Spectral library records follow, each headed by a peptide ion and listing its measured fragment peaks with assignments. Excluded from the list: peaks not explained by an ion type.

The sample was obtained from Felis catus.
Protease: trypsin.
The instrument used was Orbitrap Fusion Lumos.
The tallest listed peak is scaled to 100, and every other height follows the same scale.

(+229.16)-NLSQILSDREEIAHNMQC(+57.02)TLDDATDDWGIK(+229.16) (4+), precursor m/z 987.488
mass:1364.644 | ab:13 | ion:y10
mass:1249.624 | ab:17 | ion:y9
mass:1134.599 | ab:14 | ion:y8
mass:1105.063 | ab:23 | ion:b17++
mass:1063.560 | ab:24 | ion:y7
mass:1041.032 | ab:27 | ion:b16++
mass:975.517 | ab:36 | ion:b15++
mass:962.506 | ab:22 | ion:y6
mass:938.451 | ab:21 | ion:b22+++
mass:918.491 | ab:59 | ion:b14++
mass:849.963 | ab:100 | ion:b13++
mass:847.485 | ab:24 | ion:y5
mass:841.453 | ab:9 | ion:b13-NH3++
mass:814.445 | ab:32 | ion:b12++
mass:757.901 | ab:48 | ion:b11++
mass:737.045 | ab:20 | ion:b17+++
mass:732.459 | ab:42 | ion:y4
mass:694.359 | ab:11 | ion:b16+++
mass:650.679 | ab:32 | ion:b15+++
mass:612.664 | ab:18 | ion:b14+++
mass:546.380 | ab:50 | ion:y3
mass:489.360 | ab:25 | ion:y2
mass:376.275 | ab:59 | ion:y1
mass:230.170 | ab:37 | ion:tag ion
mass:159.091 | ab:10 | ion:imm. W
mass:110.071 | ab:30 | ion:imm. H
Conf.: 0.99

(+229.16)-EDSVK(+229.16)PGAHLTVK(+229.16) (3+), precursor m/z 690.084
mass:1051.639 | ab:74 | ion:y8
mass:1017.596 | ab:35 | ion:b5
mass:826.533 | ab:29 | ion:y5
mass:798.003 | ab:49 | ion:y11++
mass:788.443 | ab:43 | ion:b11-H2O++
mass:746.928 | ab:45 | ion:b10++
mass:704.951 | ab:23 | ion:y9++
mass:684.074 | ab:34 | ion:prec-H2O+++
mass:660.341 | ab:19 | ion:b4
mass:621.856 | ab:45 | ion:b8++
mass:586.337 | ab:29 | ion:b7++
mass:576.388 | ab:83 | ion:y3
mass:561.270 | ab:21 | ion:b3
mass:509.300 | ab:68 | ion:b5++
mass:475.342 | ab:62 | ion:y2
mass:474.237 | ab:53 | ion:b2
mass:376.274 | ab:88 | ion:y1
mass:359.211 | ab:17 | ion:b1
mass:230.169 | ab:100 | ion:tag ion
mass:110.071 | ab:20 | ion:imm. H
Conf.: 0.99

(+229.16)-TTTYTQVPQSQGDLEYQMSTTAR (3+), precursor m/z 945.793
mass:1371.616 | ab:22 | ion:y12
mass:1199.572 | ab:26 | ion:y10
mass:1086.484 | ab:20 | ion:y9
mass:1024.549 | ab:62 | ion:b7
mass:996.553 | ab:10 | ion:a7
mass:957.445 | ab:31 | ion:y8
mass:925.481 | ab:100 | ion:b6
mass:907.469 | ab:25 | ion:b6-H2O
mass:897.486 | ab:13 | ion:a6
mass:797.423 | ab:26 | ion:b5
mass:794.383 | ab:17 | ion:y7
mass:779.410 | ab:14 | ion:b5-H2O
mass:696.376 | ab:24 | ion:b4
mass:666.326 | ab:8 | ion:y6
mass:613.255 | ab:10 | ion:int. PQSQGD
mass:535.283 | ab:13 | ion:y5
mass:533.312 | ab:25 | ion:b3
mass:432.265 | ab:6 | ion:b2
mass:313.149 | ab:8 | ion:int. PQS
mass:230.170 | ab:11 | ion:tag ion
mass:226.118 | ab:30 | ion:int. PQ
mass:198.123 | ab:6 | ion:int. PQ-CO
mass:175.118 | ab:8 | ion:y1
mass:136.075 | ab:12 | ion:imm. Y
Conf.: 0.99